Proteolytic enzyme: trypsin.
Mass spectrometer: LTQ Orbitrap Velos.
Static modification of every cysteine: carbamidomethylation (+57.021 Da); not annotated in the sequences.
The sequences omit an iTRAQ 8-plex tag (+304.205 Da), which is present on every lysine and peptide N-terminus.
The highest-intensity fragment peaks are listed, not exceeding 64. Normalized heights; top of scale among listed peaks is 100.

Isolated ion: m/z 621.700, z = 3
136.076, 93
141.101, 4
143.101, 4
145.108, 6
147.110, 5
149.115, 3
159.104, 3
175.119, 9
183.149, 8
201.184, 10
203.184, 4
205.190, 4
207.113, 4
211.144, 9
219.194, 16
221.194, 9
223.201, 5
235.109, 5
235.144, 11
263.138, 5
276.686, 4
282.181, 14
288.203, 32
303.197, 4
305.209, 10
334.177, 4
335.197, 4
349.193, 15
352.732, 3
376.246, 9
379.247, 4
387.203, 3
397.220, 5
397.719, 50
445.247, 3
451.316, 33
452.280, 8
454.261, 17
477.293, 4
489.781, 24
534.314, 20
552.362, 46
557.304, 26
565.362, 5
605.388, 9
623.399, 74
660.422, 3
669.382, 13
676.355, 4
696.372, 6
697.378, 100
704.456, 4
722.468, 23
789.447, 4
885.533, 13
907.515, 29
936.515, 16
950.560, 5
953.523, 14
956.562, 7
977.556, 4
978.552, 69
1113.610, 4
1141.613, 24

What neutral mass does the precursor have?
1862.078 Da, i.e. (m/z − 1.00728) × 3.

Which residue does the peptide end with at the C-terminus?
Lysine (K)

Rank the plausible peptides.
ATGYPLAYVATK 99%

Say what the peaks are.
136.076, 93 Imm-Y
141.101, 4 n/a
143.101, 4 n/a
145.108, 6 n/a
147.110, 5 n/a
149.115, 3 n/a
159.104, 3 n/a
175.119, 9 n/a
183.149, 8 internal-PL-CO
201.184, 10 n/a
203.184, 4 n/a
205.190, 4 n/a
207.113, 4 n/a
211.144, 9 internal-PL
219.194, 16 n/a
221.194, 9 n/a
223.201, 5 n/a
235.109, 5 n/a
235.144, 11 internal-YV-CO
263.138, 5 internal-YV
276.686, 4 y2 2+
282.181, 14 internal-PLA
288.203, 32 n/a
303.197, 4 y3-H2O 2+
305.209, 10 tag ion
334.177, 4 internal-AYV
335.197, 4 n/a
349.193, 15 n/a
352.732, 3 y4-H2O 2+
376.246, 9 b1
379.247, 4 n/a
387.203, 3 n/a
397.220, 5 n/a
397.719, 50 n/a
445.247, 3 n/a
451.316, 33 y1
452.280, 8 n/a
454.261, 17 n/a
477.293, 4 b2
489.781, 24 n/a
534.314, 20 b3
552.362, 46 y2
557.304, 26 n/a
565.362, 5 n/a
605.388, 9 y3-H2O
623.399, 74 y3
660.422, 3 n/a
669.382, 13 a4
676.355, 4 n/a
696.372, 6 n/a
697.378, 100 b4
704.456, 4 y4-H2O
722.468, 23 y4
789.447, 4 n/a
885.533, 13 y5
907.515, 29 b6
936.515, 16 n/a
950.560, 5 a7
953.523, 14 n/a
956.562, 7 y6
977.556, 4 n/a
978.552, 69 b7
1113.610, 4 n/a
1141.613, 24 b8

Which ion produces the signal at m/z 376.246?
For m/z 376.246, the assignment is b1: the first residue (A), charge 1+.

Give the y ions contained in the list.
y1, y2, y3, y4, y5 and y6.

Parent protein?
Carbamoyl-phosphate synthase (glutamine-hydrolyzing) (PTTT1_LOCUS19455, A0A8J9TBH4), residues 557 to 568.

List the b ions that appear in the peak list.
b1, b2, b3, b4, b6, b7 and b8.